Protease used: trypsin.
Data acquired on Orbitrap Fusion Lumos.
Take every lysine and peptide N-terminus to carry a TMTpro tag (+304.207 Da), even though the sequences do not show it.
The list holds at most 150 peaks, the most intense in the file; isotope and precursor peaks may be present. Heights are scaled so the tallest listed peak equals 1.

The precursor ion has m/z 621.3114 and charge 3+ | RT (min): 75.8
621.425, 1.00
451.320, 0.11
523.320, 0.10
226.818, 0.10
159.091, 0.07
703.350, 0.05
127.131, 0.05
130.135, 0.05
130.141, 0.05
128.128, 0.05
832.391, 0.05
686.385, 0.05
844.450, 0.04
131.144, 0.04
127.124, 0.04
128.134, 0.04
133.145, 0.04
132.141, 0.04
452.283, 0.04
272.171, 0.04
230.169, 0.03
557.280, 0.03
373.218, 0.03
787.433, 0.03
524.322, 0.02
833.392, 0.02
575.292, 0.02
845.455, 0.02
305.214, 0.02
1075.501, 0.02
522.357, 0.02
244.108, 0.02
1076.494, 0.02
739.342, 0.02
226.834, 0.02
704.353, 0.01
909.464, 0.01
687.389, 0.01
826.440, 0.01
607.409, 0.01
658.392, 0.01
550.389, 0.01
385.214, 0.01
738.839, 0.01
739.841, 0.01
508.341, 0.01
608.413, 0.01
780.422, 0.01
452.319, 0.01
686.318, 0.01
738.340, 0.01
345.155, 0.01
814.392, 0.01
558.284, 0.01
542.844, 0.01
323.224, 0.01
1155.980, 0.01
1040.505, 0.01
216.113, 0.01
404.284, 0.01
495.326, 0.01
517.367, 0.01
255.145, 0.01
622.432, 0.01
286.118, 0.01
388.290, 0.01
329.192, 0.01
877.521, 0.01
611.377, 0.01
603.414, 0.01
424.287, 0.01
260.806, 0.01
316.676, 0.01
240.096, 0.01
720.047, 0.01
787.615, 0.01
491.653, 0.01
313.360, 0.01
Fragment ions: y2 +PR (272.171); y3 +T (373.218); y4 +W(+15.99) (575.292); y5 +Q (703.350); y6 +E (832.391); y8 +GW (1075.501); b1 +F (452.283); b2 +A (523.320); b3 +Y (686.385); b4 +T (787.433); b5 +G (844.450); y2-NH3 (255.145); y4-H2O (557.280); y5-NH3 (686.318); y6-H2O (814.392); b5-H2O (826.440); a1 (424.287); a2 (495.326); a3 (658.392); internal GW-CO (216.113); internal GW (244.108); internal TGW (345.155); immonium W (159.091); intact tag (305.214); reporter (127.124); reporter (127.131); reporter (128.128); reporter (128.134); reporter (130.135); reporter (130.141); reporter (131.144); reporter (132.141); reporter (133.145); b2 M+1 (524.322); y4-H2O M+1 (558.284); b3 M+1 (687.389); y5 M+1 (704.353); y6 M+1 (833.392); b5 M+1 (845.455)
Match: FAYTGWEQW(+15.99)TPR (90%)
Modifications: oxidation on W9 | Calculated monoisotopic mass: 1860.9120 Da | Share of listed intensity explained: 43% | Bonds covered: 10 of 11 | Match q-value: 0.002 | Source protein: Porin (Bd0459, Q6MQK7) | Protein's organism: Bdellovibrio bacteriovorus | Observed mass: 1860.912 Da | Order not fixed by the main ion series: P11-R12